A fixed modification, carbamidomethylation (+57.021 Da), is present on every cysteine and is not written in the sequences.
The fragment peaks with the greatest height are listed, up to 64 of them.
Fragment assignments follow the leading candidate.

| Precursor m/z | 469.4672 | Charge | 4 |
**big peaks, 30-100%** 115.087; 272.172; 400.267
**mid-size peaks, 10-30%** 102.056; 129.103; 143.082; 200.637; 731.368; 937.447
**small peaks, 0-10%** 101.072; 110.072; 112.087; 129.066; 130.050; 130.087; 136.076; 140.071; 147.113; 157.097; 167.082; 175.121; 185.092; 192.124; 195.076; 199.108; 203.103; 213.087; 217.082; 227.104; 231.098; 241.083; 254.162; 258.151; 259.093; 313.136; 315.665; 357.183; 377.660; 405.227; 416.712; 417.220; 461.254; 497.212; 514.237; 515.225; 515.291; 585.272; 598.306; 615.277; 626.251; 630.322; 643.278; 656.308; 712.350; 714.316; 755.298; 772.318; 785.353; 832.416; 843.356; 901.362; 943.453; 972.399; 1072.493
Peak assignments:
y3 400.27
a2 115.09
imm E 102.06
y3(2+) 200.64
b2 143.08
y6 731.37
y1-H2O 129.10
y7 832.42
internal PR 254.16
y7(2+) 416.71
internal EE-H2O 241.08
y1-NH3 130.09
internal DP-CO 185.09
y8-H2O 943.45
y5 630.32
internal DP 213.09
b6 656.31
imm Q 101.07
y1 147.11
y9-H2O 1072.49
internal TT 203.10
internal QRDN 514.24
internal ET 231.10
y4(2+) 258.15
internal TD 217.08
b7 785.35
internal EE 259.09
y4 515.29
y5(2+) 315.67
internal RDNE 515.23
y3-NH3(2+) 192.12
y6-H2O(2+) 357.18
imm R-NH3 112.09
Call: AAQRDNEEETTDDPRK (prob. 99%)
Chemical formula: C73H119N25O33
Intensity explained: 70%
Bonds covered: 9 of 15
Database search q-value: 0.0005
Neutral mass: 1873.840 Da
Residues whose order the peaks leave open: Q3-N6, P14-R15

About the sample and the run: The sample derives from Homo sapiens. Recorded for this sample: strain: HCT116 RAD21-mAID-mClover OsTIR1; material: chromatin-bound protein immunoprecipitate. The digesting enzyme was trypsin. The data come from Q Exactive. Charge deconvolution was applied to those fragments whose charge was readable.